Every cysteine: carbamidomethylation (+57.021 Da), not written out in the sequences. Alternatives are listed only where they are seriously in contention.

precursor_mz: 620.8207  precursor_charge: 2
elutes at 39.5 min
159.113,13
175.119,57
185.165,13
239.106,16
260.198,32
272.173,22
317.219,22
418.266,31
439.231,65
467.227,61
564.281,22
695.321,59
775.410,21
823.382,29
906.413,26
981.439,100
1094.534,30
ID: SVHE[+14.0157]PMQTGLK [probable, 85%]
Elemental formula: C53H89N15O17S; Calculated monoisotopic mass: 1239.6282 Da; Precursor mass error: -1.1 ppm; Matched intensity: 79%; Bonds covered: 7 of 10; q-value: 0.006; Residues the ladder does not order: S1-E4
Assignments:
  260.20 y2
  317.22 y3
  418.27 y4
  467.23 b4
  564.28 b5
  695.32 b6
  823.38 b7
  981.44 b9
  1094.53 b10
  906.41 b8-H2O
  159.11 a2
  439.23 a4

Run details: The digest was prepared with trypsin. Run on Q Exactive.